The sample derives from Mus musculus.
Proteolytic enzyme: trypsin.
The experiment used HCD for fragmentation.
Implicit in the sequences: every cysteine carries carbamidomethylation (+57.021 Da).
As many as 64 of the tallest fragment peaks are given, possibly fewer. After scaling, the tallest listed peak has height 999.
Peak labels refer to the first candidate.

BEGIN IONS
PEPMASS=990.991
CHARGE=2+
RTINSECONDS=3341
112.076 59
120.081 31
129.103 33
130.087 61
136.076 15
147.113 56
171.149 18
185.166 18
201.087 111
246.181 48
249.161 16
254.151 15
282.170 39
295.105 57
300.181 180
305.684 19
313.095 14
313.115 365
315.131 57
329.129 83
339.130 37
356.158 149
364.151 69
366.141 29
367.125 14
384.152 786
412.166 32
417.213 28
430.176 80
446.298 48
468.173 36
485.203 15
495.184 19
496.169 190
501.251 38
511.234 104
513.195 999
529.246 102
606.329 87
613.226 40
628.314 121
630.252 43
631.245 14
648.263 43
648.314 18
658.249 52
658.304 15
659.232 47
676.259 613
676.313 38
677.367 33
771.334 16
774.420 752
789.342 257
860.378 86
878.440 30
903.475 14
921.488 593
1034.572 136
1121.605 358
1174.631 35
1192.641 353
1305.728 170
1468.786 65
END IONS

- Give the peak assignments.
  147.113 is y1 | 246.181 is y2 | 446.298 is y4 | 606.329 is y5 | 677.367 is y6 | 774.420 is y7 | 921.488 is y8 | 1034.572 is y9 | 1121.605 is y10 | 1192.641 is y11 | 1305.728 is y12 | 1468.786 is y13 | 313.115 is b3 | 384.152 is b4 | 513.195 is b5 | 676.259 is b6 | 789.342 is b7 | 860.378 is b8 | 129.103 is y1-H2O | 130.087 is y1-NH3 | 903.475 is y8-H2O | 1174.631 is y11-H2O | 295.105 is b3-H2O | 366.141 is b4-H2O | 367.125 is b4-NH3 | 495.184 is b5-H2O | 496.169 is b5-NH3 | 658.249 is b6-H2O | 659.232 is b6-NH3 | 771.334 is b7-H2O | 356.158 is a4 | 485.203 is a5 | 648.263 is a6 | 201.087 is int AE | 315.131 is int NAE | 329.129 is int PAC | 364.151 is int AEY | 430.176 is int PACT | 529.246 is int PACTV | 628.314 is int PACTVV | 120.081 is imm(F) | 136.076 is imm(Y)

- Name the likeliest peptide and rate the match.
  (-17.03)-QSNAEYLASLFPACTVVK - 0.99

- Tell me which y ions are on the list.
  y1, y2, y4, y5, y6, y7, y8, y9, y10, y11, y12 and y13.

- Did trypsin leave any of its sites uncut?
  Missed sites: 0.

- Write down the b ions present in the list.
  b3, b4, b5, b6, b7 and b8.